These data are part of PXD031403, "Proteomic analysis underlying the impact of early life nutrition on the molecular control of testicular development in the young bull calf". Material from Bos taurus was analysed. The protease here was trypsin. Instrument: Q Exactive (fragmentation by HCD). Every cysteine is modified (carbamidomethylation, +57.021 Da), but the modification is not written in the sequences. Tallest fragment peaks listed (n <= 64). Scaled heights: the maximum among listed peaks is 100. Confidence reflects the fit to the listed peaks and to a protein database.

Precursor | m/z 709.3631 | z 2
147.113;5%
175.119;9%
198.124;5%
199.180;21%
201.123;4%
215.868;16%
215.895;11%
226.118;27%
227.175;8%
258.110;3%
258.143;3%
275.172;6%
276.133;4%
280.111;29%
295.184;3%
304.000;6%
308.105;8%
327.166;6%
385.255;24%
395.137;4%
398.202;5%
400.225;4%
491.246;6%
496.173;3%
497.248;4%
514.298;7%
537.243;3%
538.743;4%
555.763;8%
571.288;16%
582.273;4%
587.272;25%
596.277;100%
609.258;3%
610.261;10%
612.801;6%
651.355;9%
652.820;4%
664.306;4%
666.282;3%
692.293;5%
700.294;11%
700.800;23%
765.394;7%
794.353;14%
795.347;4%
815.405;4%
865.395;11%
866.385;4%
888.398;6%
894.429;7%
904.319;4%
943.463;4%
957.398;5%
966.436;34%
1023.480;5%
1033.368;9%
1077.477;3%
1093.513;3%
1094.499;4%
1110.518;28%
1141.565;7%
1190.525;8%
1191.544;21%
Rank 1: LLPQTASTDSEQK
Probability correct: 99%
Could also be: -
Mods: none
Precursor mass error: +1.4 ppm
Explained intensity: 48%
Backbone bonds with an ion: 9 of 12
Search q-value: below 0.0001
Organism: Bos taurus
Observed mass: 1416.712 Da
Interpreted peaks: {"y1": 147.113, "y2": 275.172, "y4": 491.246, "y7": 794.353, "y8": 865.395, "y9": 966.436, "y10": 1094.499, "y11": 1191.544, "y11^2": 596.277, "y12^2": 652.820, "b2": 227.175, "y2-NH3": 258.143, "y10-NH3": 1077.477, "y10-H2O^2": 538.743, "y11-H2O^2": 587.272, "a2": 199.180, "internal-PQ-CO": 198.124, "internal-PQ": 226.118, "internal-EQ": 258.110, "internal-PQT": 327.166, "internal-PQTA": 398.202}